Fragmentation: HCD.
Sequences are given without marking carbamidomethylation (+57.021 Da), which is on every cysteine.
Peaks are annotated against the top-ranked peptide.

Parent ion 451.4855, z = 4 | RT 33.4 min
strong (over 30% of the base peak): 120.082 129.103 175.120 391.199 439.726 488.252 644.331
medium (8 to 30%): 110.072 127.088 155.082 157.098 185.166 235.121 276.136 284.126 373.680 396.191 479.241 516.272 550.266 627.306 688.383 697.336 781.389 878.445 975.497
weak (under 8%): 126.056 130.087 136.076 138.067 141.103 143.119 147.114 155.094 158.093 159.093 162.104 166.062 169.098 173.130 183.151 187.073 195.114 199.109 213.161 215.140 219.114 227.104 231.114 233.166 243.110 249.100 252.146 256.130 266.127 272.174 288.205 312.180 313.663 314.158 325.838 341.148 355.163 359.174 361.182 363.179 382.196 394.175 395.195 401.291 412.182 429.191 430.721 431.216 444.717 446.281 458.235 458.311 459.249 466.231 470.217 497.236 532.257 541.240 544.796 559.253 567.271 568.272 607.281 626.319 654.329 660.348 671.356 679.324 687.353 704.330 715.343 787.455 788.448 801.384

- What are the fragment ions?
  175.120 [y1] | 312.180 [y2] | 459.249 [y3] | 516.272 [y4] | 644.331 [y5] | 781.389 [y6] | 391.199 [y6++] | 878.445 [y7] | 439.726 [y7++] | 975.497 [y8] | 488.252 [y8++] | 325.838 [y8+++] | 544.796 [y9++] | 157.098 [b2] | 497.236 [b6] | 568.272 [b7] | 715.343 [b8] | 158.093 [y1-NH3] | 627.306 [y5-NH3] | 314.158 [y5-NH3++] | 431.216 [y7-NH3++] | 550.266 [b7-H2O] | 697.336 [b8-H2O] | 129.103 [a2] | 687.353 [a8] | 127.088 [GP-CO internal] | 155.082 [GP internal] | 187.073 [EG internal] | 195.114 [PP internal] | 199.109 [PE-CO internal] | 219.114 [AF internal] | 227.104 [PE internal] | 235.121 [PH internal] | 266.127 [HQ internal] | 276.136 [GAF internal] | 284.126 [GPE internal] | 341.148 [GPEG internal] | 355.163 [PEGA internal] | 363.179 [PHQ internal] | 470.217 [HQGF internal] | 567.271 [PHQGF internal] | 704.330 [PHQGFH internal] | 110.072 [Imm-H] | 120.082 [Imm-F]

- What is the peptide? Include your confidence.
  GVGPEGAFLPPHQGFHR
Est. probability: 99%

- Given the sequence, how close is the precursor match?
  The theoretical value, m/z 451.4826, yields a relative error of +6.5 ppm.